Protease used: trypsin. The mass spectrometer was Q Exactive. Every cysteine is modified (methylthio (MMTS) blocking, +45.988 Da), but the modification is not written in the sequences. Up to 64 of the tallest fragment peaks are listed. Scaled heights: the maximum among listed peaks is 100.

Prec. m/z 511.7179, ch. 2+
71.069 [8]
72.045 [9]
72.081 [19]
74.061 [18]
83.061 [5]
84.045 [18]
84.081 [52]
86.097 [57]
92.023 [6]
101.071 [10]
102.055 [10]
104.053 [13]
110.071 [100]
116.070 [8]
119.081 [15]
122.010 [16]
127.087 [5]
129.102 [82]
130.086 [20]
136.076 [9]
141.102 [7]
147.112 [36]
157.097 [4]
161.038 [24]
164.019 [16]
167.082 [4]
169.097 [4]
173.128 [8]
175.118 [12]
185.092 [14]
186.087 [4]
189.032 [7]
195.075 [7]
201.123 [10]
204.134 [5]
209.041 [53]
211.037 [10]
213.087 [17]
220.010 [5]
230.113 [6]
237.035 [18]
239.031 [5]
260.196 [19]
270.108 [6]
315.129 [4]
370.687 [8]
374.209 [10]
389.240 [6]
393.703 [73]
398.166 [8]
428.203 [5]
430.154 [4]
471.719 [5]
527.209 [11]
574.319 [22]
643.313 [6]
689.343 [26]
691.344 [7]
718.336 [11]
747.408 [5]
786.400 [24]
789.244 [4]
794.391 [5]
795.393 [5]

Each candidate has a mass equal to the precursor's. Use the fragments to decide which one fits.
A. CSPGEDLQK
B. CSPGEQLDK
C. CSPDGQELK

Option: C; peptide: CSPDGQELK. b and y ions that find a matching peak: 5 for A, 5 for B and 8 for C.

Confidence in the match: 99%
Peak annotations:
* 84.045 = E-H2O immonium
* 84.081 = K-NH3 immonium
* 86.097 = L/I immonium
* 101.071 = Q immonium
* 102.055 = E immonium
* 122.010 = a1
* 129.102 = y1-H2O
* 130.086 = y1-NH3
* 147.112 = y1
* 209.041 = a2
* 237.035 = b2
* 260.196 = y2
* 270.108 = internal PDG
* 315.129 = internal GQE
* 389.240 = y3
* 393.703 = y7++
* 398.166 = internal PDGQ
* 430.154 = internal DGQE
* 527.209 = internal PDGQE
* 574.319 = y5
* 689.343 = y6
* 786.400 = y7